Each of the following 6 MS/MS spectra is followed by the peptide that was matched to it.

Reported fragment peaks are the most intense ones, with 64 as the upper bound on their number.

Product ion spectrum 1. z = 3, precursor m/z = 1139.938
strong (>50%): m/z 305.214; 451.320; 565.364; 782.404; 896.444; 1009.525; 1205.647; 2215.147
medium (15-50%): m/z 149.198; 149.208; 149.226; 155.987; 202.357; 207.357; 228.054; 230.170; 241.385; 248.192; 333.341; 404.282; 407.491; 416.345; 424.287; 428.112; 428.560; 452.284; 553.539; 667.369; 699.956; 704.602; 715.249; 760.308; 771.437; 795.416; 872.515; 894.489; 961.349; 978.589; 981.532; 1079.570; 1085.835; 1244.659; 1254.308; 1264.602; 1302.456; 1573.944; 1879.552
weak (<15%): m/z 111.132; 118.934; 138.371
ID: (+304.21)-FGSADNIPNLK(+304.21)DSLEEGQVDDGGK(+304.21) (prob. 90%)
Fragment matches: 305.21 intact tag, 424.29 a1, 451.32 y1, 452.28 b1, 565.36 y3, 667.37 b4, 782.40 b5, 795.42 y5, 872.52 PNLK(+304.21)D internal, 894.49 y6, 896.44 b6, 981.53 a7, 1009.53 b7, 1079.57 y8

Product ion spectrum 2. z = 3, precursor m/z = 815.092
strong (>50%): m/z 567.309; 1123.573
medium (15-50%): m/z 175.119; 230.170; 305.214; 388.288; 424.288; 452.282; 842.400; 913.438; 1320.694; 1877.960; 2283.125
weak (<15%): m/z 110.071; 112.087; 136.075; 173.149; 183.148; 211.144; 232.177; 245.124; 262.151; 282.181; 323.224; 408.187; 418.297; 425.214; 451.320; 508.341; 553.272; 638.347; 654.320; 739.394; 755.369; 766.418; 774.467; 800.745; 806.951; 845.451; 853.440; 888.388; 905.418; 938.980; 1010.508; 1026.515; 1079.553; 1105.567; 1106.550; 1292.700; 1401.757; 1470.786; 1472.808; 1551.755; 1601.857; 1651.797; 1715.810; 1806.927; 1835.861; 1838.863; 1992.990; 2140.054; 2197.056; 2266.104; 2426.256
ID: [+304.2071]-FDATC[+45.9877]K[+304.2071]PLASTTQYSR (prob. 90%)
Fragment matches: 112.09 Imm-R-NH3, 136.08 Imm-Y, 175.12 y1, 183.15 PL-CO internal, 211.14 PL internal, 245.12 y2-NH3, 262.15 y2, 282.18 PLA internal, 305.21 intact tag, 408.19 y3-NH3, 424.29 a1, 425.21 y3, 452.28 b1, 553.27 y4, 567.31 b2, 638.35 b3, 654.32 y5, 739.39 b4, 755.37 y6, 842.40 y7, 888.39 b5, 913.44 y8, 938.98 y14++, 1026.52 y9, 1105.57 y10-H2O, 1106.55 y10-NH3, 1123.57 y10, 1292.70 a6, 1320.69 b6, 1601.86 b9

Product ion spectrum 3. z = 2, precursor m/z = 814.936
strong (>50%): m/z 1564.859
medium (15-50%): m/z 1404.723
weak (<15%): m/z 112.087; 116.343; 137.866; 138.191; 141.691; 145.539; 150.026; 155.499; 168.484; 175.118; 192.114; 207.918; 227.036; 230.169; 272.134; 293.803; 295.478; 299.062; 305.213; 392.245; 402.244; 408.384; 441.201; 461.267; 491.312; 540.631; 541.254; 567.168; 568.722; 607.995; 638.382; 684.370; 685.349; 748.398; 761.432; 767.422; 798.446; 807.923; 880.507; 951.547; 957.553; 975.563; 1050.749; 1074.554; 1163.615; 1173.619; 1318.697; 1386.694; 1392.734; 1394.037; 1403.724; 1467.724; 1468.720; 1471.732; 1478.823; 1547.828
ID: (+304.21)-SVFEIAM(+15.99)ELNR (prob. 90%)
Fragment matches: 112.09 Imm-R-NH3, 175.12 y1, 272.13 y2-NH3, 305.21 intact tag, 392.25 b1, 402.24 y3, 491.31 b2, 638.38 b3, 767.42 b4, 798.45 y7-CH4SO, 880.51 b5, 951.55 b6, 1074.55 y9-CH4SO, 1163.62 b8-CH4SO, 1173.62 y10-CH4SO

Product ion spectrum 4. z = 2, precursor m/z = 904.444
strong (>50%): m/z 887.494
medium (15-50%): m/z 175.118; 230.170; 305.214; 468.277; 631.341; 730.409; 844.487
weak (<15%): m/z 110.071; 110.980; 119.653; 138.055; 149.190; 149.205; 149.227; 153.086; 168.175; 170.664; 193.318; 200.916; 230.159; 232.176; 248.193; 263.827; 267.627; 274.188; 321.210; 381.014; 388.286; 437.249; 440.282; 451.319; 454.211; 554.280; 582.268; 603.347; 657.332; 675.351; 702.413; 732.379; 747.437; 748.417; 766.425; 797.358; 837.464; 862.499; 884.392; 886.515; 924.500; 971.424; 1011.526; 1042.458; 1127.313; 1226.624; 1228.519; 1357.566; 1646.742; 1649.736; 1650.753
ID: [+304.2071]-C[+45.9877]QSQSSAGEEK[+304.2071] (prob. 90%)
Fragment matches: 305.21 intact tag, 451.32 y1, 454.21 b1, 554.28 a2, 582.27 b2, 748.42 y4-H2O, 766.43 y4, 797.36 b4, 837.46 y5, 884.39 b5, 924.50 y6, 971.42 b6, 1011.53 y7, 1042.46 b7, 1226.62 y9, 1228.52 b9, 1357.57 b10

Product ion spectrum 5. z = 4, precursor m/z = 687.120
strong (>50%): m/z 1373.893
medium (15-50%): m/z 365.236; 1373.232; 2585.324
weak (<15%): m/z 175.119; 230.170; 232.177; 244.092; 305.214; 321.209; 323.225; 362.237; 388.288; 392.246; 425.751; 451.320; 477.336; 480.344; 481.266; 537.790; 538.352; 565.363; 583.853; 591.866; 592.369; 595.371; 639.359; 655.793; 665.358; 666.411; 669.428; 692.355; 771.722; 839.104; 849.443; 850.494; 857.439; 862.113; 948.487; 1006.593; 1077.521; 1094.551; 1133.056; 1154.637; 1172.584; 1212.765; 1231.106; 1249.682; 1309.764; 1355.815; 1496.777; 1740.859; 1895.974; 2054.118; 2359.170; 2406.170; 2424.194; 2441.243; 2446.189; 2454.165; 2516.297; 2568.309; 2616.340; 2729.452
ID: (+304.21)-SAGGDENK(+304.21)ENERPSAGSK(+304.21) (prob. 99%)
Fragment matches: 305.21 intact tag, 392.25 b1, 425.75 y6++, 451.32 y1, 538.35 y2, 595.37 y3, 666.41 y4, 692.36 b5, 850.49 y6, 948.49 b12++, 1006.59 y7, 1249.68 y9, 1373.23 precursor++, 1496.78 b9, 1895.97 b12, 2054.12 y13

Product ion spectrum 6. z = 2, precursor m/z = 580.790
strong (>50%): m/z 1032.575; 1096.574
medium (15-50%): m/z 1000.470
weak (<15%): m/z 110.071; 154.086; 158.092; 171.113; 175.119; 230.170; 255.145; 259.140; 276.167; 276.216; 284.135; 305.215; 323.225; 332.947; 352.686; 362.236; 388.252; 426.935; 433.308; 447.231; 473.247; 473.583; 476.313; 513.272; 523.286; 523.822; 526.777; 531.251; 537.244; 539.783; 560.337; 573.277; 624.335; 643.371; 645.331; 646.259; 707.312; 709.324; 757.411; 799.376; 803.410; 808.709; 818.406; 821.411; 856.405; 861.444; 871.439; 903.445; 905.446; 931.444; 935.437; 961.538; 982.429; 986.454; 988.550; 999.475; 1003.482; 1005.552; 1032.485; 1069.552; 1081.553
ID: (+304.21)-M(+15.99)ATM(+15.99)NTR (prob. 90%)
Fragment matches: 158.09 y1-NH3, 175.12 y1, 259.14 y2-NH3, 276.17 y2, 305.22 intact tag, 473.25 y4-CH4SO, 523.29 b2, 537.24 y4, 560.34 b3-CH4SO, 624.34 b3, 645.33 y6-CH4SO, 709.32 y6, 821.41 b5-CH4SO, 986.45 b6

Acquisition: The sample comes from Mus musculus. Protease used: trypsin. Instrument for these spectra: Orbitrap Fusion Lumos.